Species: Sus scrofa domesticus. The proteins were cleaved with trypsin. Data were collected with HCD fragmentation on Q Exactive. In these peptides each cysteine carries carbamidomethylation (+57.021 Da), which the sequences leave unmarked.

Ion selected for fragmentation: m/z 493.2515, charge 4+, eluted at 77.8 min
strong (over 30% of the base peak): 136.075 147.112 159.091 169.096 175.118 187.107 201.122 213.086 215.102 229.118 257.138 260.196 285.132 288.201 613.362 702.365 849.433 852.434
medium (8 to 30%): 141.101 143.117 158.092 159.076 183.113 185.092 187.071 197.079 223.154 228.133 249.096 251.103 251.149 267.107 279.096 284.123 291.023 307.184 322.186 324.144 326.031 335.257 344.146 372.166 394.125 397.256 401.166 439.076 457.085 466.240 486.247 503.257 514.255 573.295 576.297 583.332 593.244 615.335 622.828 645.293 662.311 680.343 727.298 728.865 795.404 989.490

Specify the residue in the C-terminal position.
Residue: lysine (K).

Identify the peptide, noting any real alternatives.
VDIDAPDVGVHGPDWHLK - 99%

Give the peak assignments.
mz,ion
147.112,y1
159.091,immonium W
187.107,a2
215.102,b2
260.196,y2
284.123,int. DAP
344.146,int. DID
397.256,y3
486.247,y13^3+
573.295,y10^2+
583.332,y4
622.828,y11^2+
680.343,y12^2+
728.865,y13^2+
795.404,y6
852.434,y7
989.490,y8

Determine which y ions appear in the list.
y1, y2, y3, y4, y6, y7, y8, y10, y11, y12 and y13.

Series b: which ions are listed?
b2.